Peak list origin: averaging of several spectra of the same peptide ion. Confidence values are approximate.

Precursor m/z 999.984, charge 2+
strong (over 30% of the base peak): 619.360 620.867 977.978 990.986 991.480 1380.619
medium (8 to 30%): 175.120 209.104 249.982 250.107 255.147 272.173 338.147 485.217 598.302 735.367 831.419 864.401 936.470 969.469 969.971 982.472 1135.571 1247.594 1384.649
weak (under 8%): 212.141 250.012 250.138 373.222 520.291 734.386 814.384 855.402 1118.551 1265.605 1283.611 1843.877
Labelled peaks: y1 +R = 175.120; y2 +P = 272.173; y3 +T = 373.222; y4 +F = 520.291; y5 +V = 619.360; y6 +D = 734.386; y9 +MNR = 1135.571; y13^2+ = 831.419; b2 +AH = 209.104; b3 +E = 338.147; b4 +F = 485.217; b5 +L = 598.302; b6 +H = 735.367; b7 +E = 864.401; b11 = 1380.619; y2-17 = 255.147; y9-17 = 1118.551; y11-17 = 1384.649; b14-18^2+ = 855.402; p-18^2+ = 990.986; p-17^2+ = 991.480
Best candidate: AHEFLHEMNRDVFTPR
How sure: almost certain, 99%
PTMs: none
Elemental formula: C88H131N27O25S
Monoisotopic mass: 1997.9530 Da
Share of listed intensity explained: 66%
Backbone bonds with an ion: 12 of 15
Protein: Trehalose-6-phosphate hydrolase (treC, P28904)
Protein positions: 229-244
Residues whose order the peaks leave open: A1-H2, M8-R10

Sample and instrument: The sample is from Escherichia coli. The fragmentation method was HCD.